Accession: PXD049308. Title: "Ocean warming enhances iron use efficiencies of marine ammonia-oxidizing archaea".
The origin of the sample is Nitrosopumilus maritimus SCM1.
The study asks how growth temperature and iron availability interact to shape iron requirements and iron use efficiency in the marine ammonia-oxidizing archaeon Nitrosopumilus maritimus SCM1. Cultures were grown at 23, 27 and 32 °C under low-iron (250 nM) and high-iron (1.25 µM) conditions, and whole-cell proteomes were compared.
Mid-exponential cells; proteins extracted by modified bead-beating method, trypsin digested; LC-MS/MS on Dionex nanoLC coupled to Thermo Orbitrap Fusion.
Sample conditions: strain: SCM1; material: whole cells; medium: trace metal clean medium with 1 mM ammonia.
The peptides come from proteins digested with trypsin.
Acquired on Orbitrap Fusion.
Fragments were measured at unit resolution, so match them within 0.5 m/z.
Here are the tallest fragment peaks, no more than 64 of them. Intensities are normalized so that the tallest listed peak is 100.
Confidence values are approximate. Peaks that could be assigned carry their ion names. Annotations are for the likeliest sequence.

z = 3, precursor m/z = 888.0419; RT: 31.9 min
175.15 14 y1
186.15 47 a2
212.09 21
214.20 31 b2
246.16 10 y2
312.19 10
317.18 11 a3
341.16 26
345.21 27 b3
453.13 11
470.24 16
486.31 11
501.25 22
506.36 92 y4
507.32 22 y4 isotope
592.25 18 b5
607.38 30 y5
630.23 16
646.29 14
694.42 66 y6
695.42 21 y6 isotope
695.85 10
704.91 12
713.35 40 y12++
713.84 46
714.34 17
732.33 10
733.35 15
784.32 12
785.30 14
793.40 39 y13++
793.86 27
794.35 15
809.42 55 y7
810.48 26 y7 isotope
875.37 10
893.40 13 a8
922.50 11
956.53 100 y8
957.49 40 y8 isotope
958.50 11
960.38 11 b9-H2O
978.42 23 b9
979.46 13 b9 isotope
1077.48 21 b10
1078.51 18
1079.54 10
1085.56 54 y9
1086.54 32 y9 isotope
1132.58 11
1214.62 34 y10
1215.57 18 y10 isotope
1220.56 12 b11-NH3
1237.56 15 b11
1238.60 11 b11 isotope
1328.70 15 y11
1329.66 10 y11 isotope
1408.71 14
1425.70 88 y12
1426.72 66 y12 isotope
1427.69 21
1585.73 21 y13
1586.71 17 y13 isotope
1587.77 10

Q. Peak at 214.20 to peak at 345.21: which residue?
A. The spacing of 131.01 matches methionine (M), whose residue mass is 131.04.

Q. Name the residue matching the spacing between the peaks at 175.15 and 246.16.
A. Gap of 71.01 observed, consistent with residue mass 71.04 for alanine (A).

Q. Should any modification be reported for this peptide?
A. Yes, the peptide is modified: carbamidomethylation on C4 and carbamidomethylation on C11.

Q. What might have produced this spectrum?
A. NVMC[Carbamidomethyl]SPMTGVC[Carbamidomethyl]PNEEFDSTPYAR [very high]

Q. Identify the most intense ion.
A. For m/z 956.53, the assignment is y8: the last 8 residues (FDSTPYAR), charge 1+.

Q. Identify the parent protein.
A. Sulfite reductase (Ferredoxin) (Nmar_0679, A9A486), residues 138 to 160.

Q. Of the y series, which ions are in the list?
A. y1, y2, y4, y5, y6, y7, y8, y9, y10, y11, y12 and y13.